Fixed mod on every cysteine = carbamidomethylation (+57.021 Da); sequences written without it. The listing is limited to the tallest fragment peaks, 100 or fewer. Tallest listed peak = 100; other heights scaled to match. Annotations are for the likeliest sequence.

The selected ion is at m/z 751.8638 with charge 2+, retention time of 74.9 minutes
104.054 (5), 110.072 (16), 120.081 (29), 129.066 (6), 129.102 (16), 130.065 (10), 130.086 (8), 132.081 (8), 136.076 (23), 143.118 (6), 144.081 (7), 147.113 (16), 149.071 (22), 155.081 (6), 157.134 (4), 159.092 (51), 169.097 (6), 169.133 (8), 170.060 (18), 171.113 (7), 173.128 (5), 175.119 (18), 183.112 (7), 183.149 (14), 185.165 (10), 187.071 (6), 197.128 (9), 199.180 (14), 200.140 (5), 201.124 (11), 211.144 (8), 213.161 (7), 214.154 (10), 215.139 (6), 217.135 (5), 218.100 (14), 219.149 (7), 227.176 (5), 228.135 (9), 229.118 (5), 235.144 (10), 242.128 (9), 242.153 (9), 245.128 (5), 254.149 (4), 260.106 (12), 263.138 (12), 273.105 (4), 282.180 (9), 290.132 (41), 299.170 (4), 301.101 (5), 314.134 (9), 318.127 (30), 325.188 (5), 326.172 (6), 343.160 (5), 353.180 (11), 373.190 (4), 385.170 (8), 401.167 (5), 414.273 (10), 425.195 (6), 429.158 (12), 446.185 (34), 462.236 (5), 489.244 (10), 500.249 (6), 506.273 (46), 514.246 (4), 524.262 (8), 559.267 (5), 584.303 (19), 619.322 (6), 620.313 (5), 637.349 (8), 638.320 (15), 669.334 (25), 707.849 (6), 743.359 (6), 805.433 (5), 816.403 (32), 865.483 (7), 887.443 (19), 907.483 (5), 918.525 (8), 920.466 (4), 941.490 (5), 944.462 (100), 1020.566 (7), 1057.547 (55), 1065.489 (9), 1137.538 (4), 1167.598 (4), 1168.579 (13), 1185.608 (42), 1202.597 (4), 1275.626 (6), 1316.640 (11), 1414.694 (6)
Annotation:
  944.462 y8
  1057.547 y9
  159.092 immonium W
  506.273 y4
  1185.608 y10
  290.132 a2
  446.185 b3
  816.403 y6
  318.127 b2
  120.081 immonium F
  669.334 y5
  136.076 immonium Y
  584.303 y10-18(2+)
  887.443 y7
  175.119 y1
  1168.579 y10-17
  429.158 b3-17
  260.106 internal-MQ
  1316.640 y11
  489.244 y4-17
  171.113 internal-LG
  143.118 internal-LG-28
  129.066 internal-GA
  743.359 prec-17(2+)
  245.128 y2-17
  559.267 b4
  104.054 immonium M
  299.170 internal-QLG
  1167.598 y10-18
  373.190 internal-MQL
Hits:
* WMQLGAFYPFSR (prob. 99%)
Mass error: -3.1 ppm
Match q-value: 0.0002
Order not fixed by the main ion series: P9-S11

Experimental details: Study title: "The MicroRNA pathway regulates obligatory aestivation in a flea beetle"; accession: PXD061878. Taxon: Psylliodes chrysocephalus. The study asks whether the microRNA pathway regulates obligatory summer dormancy (aestivation) in the cabbage stem flea beetle. Female adults fed dsRNA against Dicer-1 and Drosha, or control dsRNA against GFP, were sampled before aestivation (5 days) and during aestivation (15 days), with controls also at 30 days. Whole-body proteomes were compared by label-free quantification. Recorded for this sample: material: whole body, adult females (pool of 4). Proteins were proteolysed with trypsin. Note that the data were acquired on Q Exactive with HCD fragmentation.